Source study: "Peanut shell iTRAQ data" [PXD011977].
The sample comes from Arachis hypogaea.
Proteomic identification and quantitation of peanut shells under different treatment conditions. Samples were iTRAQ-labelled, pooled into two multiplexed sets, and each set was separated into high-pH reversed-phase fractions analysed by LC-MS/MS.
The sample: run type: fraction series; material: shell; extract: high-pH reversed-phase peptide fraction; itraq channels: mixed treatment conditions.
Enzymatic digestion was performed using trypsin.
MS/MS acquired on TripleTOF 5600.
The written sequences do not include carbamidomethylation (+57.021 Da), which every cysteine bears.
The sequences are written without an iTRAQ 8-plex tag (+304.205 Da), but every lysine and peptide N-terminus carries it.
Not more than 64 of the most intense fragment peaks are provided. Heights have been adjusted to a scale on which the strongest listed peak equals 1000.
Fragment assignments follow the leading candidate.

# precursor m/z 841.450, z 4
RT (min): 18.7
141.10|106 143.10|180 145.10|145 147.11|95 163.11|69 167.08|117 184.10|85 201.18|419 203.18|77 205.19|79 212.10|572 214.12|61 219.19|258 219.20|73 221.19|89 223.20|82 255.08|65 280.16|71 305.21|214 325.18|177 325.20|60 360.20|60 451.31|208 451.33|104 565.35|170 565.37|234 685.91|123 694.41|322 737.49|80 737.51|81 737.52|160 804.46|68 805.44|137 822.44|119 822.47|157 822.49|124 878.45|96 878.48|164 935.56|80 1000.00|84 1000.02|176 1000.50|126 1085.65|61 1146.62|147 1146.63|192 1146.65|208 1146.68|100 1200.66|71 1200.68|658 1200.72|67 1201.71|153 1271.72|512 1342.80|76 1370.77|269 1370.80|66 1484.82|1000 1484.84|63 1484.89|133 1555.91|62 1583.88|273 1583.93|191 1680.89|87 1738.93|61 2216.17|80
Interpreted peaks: {"y1 +K": 451.31, "y3 +EN": 694.41, "y4 +Q": 822.47, "y5 +I": 935.56, "y7 +PN": 1146.65, "b1 +K": 737.51, "b4 +YGQ": 1085.65, "b5 +D": 1200.68, "b6 +A": 1271.72, "b7 +V": 1370.80, "b7^2": 685.91, "b8 +N": 1484.82, "b9 +V": 1583.88, "b11^2 +GD": 878.48, "b14^2 +EGG": 1000.02, "y4-18": 804.46, "y4-17": 805.44, "y8-17": 1200.66, "b11-17": 1738.93, "a7": 1342.80, "a9": 1555.91, "internal PN": 212.10, "internal VN": 214.12, "whole tag": 305.21}
What it could be:
#1 KYGQDAVNVGDEGGFAPNIQENK: 99%
Theoretical neutral mass: 3361.7671 Da; Explained intensity: 52%; Backbone bonds with an ion: 14 of 22; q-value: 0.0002; Observed mass: 3361.771 Da; Residues whose order the peaks leave open: Y2-Q4, G10-D11, E12-G14, F15-A16, P17-N18, E21-N22